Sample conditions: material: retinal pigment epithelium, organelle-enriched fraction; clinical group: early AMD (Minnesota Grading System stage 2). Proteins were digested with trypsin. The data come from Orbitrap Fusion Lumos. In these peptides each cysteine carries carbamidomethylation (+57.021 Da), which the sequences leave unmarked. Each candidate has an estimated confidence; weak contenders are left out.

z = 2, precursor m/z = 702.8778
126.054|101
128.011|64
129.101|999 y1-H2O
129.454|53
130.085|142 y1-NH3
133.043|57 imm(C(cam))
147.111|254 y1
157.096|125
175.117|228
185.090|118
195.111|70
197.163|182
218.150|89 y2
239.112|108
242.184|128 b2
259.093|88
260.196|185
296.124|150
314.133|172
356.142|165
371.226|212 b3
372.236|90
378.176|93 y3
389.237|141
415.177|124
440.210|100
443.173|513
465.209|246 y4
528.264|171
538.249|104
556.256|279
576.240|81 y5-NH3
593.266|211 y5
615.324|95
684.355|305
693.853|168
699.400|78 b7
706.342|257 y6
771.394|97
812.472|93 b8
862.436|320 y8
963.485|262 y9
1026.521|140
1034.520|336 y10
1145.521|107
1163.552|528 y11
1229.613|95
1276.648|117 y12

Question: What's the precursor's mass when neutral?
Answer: (m/z − 1.00728) × 2 = 1403.741 Da.

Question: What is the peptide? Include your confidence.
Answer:
- KIEATGVIQSCAK - 99%

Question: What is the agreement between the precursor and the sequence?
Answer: Expected m/z 702.8794; deviation -2.3 ppm.

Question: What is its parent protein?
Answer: Pericentriolar material 1 protein (PCM1, Q15154), residues 1707 to 1719.

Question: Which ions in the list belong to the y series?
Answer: y1, y2, y3, y4, y5, y6, y8, y9, y10, y11 and y12.

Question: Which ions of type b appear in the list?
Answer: b2, b3, b7 and b8.